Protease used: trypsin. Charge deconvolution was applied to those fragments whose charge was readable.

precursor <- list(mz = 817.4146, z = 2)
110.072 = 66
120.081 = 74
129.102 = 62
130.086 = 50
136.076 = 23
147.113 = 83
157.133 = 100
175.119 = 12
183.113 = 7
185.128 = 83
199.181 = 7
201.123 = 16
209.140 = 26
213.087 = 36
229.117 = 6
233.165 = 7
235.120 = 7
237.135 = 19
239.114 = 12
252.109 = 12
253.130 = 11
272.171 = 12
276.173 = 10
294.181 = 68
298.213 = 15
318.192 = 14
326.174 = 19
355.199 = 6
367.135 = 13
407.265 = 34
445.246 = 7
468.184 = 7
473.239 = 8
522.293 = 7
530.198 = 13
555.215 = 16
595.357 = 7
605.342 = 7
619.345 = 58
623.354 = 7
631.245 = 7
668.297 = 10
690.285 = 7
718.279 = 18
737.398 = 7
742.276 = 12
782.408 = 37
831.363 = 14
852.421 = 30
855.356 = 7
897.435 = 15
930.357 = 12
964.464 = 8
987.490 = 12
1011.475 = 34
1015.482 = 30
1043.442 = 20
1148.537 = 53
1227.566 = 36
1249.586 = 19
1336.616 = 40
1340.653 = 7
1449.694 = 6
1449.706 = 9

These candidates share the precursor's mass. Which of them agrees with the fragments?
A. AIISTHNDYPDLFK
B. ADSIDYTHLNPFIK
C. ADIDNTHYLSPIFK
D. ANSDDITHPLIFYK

Candidate A: AIISTHNDYPDLFK.

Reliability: 99%
Fragment matches:
147.11 y1
294.18 y2
407.27 y3
522.29 y4
619.35 y5
782.41 y6
897.44 y7
1011.48 y8
1148.54 y9
1249.59 y10
1336.62 y11
1449.71 y12
185.13 b2
298.21 b3
623.35 b6
737.40 b7
852.42 b8
1015.48 b9
1227.57 b11
1340.65 b12
129.10 y1-H2O
130.09 y1-NH3
276.17 y2-H2O
605.34 b6-H2O
157.13 a2
595.36 a6
987.49 a9
183.11 int(IS-H2O)
201.12 int(IS)
213.09 int(PD)
229.12 int(DL)
239.11 int(TH)
252.11 int(HN)
326.17 int(PDL)
367.14 int(HND)
468.18 int(THND)
473.24 int(PDLF)
530.20 int(HNDY)
110.07 Imm-H
120.08 Imm-F
136.08 Imm-Y